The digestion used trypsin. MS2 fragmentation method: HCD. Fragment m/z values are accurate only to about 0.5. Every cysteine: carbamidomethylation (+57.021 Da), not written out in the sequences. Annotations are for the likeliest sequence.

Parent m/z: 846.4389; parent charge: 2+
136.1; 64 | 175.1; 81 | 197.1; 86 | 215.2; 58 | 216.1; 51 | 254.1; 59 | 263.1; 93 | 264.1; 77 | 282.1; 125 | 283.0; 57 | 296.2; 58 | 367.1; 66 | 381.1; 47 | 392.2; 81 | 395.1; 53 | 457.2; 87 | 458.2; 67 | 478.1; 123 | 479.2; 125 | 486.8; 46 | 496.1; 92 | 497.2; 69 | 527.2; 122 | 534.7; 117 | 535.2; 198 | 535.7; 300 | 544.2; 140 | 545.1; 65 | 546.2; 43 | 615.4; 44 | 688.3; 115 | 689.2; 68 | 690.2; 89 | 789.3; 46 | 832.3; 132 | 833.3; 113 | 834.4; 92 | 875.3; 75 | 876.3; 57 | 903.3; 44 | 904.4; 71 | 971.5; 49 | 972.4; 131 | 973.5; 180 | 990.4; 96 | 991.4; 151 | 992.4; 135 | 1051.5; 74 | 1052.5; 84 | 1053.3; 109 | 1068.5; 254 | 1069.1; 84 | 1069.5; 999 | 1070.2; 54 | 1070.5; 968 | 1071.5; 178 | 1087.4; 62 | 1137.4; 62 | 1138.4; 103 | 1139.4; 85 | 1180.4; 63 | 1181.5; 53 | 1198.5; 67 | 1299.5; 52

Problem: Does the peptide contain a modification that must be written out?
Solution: Yes (cyclisation to pyroglutamate on the N-terminus).

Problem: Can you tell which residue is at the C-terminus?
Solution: Arginine, written R.

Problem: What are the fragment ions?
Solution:
175.1,y1+
457.2,y4+
544.2,y5+
688.3,y7+
971.5,y10+
1068.5,y11+
535.2,y11++
282.1,b3+
395.1,b4+
496.1,b5+
527.2,y5-NH3+
1051.5,y11-NH3+
478.1,b5-H2O+
479.2,b5-NH3+
254.1,a3+
367.1,a4+
545.1,y5+ 13C
689.2,y7+ 13C

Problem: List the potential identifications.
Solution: [-17.0265]-QAVLTQPPSVSGSPGQR - 99%

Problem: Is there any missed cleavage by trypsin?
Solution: No.

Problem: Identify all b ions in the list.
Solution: b3, b4 and b5.

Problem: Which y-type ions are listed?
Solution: y1, y4, y5, y7, y10 and y11.

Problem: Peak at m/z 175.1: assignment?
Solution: You are looking at y1+ at m/z 175.1, which corresponds to the last residue (R), charge 1+.